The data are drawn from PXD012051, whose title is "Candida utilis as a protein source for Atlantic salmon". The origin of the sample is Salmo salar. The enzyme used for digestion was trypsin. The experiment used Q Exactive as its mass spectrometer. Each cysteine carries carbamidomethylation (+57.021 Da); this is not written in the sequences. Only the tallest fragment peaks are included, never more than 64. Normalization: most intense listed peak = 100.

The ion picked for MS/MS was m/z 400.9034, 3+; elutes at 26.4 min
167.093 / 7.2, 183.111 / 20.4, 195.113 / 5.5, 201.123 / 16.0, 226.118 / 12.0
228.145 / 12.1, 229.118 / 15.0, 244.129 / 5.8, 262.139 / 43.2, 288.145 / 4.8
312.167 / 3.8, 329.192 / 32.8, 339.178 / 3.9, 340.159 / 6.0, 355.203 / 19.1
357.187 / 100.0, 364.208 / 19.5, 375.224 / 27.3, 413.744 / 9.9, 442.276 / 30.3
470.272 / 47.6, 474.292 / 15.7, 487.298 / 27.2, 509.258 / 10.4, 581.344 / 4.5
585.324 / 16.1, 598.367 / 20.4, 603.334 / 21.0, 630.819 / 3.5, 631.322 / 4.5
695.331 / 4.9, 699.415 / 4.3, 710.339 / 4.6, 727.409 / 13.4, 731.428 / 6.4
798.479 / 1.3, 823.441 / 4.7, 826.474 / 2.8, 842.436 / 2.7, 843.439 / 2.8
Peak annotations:
mz,ion
262.139,y2 +DK
375.224,y3 +L
474.292,y4 +V
603.334,y5 +E
731.428,y6 +K
228.145,b2 +RA
357.187,b3 +E
470.272,b4 +L
598.367,b5 +K
727.409,b6 +E
364.208,b6(2+)
826.474,b7 +V
413.744,b7(2+)
244.129,y2-H2O
585.324,y5-H2O
339.178,b3-H2O
340.159,b3-NH3
581.344,b5-NH3
355.203,b6-H2O(2+)
329.192,a3
442.276,a4
699.415,a6
798.479,a7
201.123,int EV-CO
229.118,int EV
Ranking:
1) RAELKEVLDK - 0.99
Modifications: none
Formula: C52H93N15O17
Calculated monoisotopic mass: 1199.6874 Da
Error: +0.8 ppm
Matched intensity: 81%
Bonds covered: 7 of 9
Source protein: Apolipoprotein A-I (APOA1, B5XBH3)
Position in protein: 121-130